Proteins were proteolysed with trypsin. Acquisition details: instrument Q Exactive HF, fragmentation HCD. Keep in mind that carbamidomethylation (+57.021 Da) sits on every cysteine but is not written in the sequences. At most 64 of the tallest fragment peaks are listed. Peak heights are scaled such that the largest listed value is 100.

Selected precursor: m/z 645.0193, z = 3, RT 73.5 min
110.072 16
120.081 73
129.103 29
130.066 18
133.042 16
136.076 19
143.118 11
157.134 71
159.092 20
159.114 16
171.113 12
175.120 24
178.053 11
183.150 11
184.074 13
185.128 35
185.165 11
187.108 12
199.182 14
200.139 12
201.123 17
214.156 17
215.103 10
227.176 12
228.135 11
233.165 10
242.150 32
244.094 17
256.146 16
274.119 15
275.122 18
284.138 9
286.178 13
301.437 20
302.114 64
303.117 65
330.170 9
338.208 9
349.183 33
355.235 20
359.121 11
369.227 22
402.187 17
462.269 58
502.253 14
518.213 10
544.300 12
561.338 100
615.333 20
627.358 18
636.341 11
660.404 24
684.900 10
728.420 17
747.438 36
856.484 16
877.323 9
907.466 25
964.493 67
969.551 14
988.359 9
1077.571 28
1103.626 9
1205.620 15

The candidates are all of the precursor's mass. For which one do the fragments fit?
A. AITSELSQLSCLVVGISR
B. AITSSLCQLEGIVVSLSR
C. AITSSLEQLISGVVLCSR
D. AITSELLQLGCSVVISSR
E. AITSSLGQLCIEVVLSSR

Option D, AITSELLQLGCSVVISSR.

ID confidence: 0.99
Peaks accounted for: y1 (175.120) | y3 (349.183) | y4 (462.269) | y5 (561.338) | y6 (660.404) | y7 (747.438) | y8 (907.466) | y9 (964.493) | y10 (1077.571) | y11 (1205.620) | b2 (185.128) | b3 (286.178) | b5 (502.253) | b6 (615.333) | b7 (728.420) | b8 (856.484) | b9 (969.551) | y5-NH3 (544.300) | a2 (157.134) | int. LG-CO (143.118) | int. SV-CO (159.114) | int. LG (171.113) | int. SV (187.108) | int. LL-CO (199.182) | int. IS (201.123) | int. LQ-CO (214.156) | int. LL (227.176) | int. LQ (242.150) | int. LLQ (355.235) | imm C(cam) (133.042)